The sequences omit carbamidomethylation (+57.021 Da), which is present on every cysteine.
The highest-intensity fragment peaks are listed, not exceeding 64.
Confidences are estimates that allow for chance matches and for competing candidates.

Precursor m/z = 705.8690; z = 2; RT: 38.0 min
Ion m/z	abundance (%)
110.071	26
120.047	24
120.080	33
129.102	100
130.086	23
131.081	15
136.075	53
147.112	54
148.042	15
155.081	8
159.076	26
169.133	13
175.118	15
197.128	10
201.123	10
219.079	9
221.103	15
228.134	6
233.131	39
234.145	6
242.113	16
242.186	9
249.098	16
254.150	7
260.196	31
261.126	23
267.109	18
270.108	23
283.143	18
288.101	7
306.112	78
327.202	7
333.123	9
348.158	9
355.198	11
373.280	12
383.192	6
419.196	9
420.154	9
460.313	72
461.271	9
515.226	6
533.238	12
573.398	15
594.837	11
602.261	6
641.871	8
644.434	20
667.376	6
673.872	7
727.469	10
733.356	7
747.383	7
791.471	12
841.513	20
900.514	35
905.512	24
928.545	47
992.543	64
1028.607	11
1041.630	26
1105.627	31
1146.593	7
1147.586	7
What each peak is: 147.112 -> y1, 260.196 -> y2, 373.280 -> y3, 460.313 -> y4, 573.398 -> y5, 644.434 -> y6, 791.471 -> y7, 905.512 -> y8, 992.543 -> y9, 1105.627 -> y10, 159.076 -> b2, 306.112 -> b3, 419.196 -> b4, 129.102 -> y1-H2O, 130.086 -> y1-NH3, 242.186 -> y2-H2O, 727.469 -> y7-CH4SO, 841.513 -> y8-CH4SO, 928.545 -> y9-CH4SO, 1041.630 -> y10-CH4SO, 242.113 -> b3-CH4SO, 288.101 -> b3-H2O, 355.198 -> b4-CH4SO, 602.261 -> b6-H2O, 131.081 -> a2, 673.872 -> precursor-CH4SO(2+), 333.123 -> int(NM(+15.99)A), 348.158 -> int(M(+15.99)LS), 420.154 -> int(SNM(+15.99)A)
Candidates:
* SAM(+15.99)LSNM(+15.99)AISLIK: 99%
Modified residues: oxidation on M3 and oxidation on M7
Precursor mass error: -1.7 ppm
Explained intensity: 59%
Bonds covered: 11 of 12
From protein: Large ribosomal subunit protein bL17 (rplQ, A0A2D3L617)
Taxon: Prevotella intermedia
Neutral mass: 1409.723 Da
Stretches of unproven order: S1-A2

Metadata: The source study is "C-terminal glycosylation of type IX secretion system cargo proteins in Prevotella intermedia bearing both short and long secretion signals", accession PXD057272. Sampled organism(s): Prevotella intermedia ATCC 25611 = DSM 20706. Digestion of the proteins employed trypsin. The data come from Orbitrap Fusion Lumos.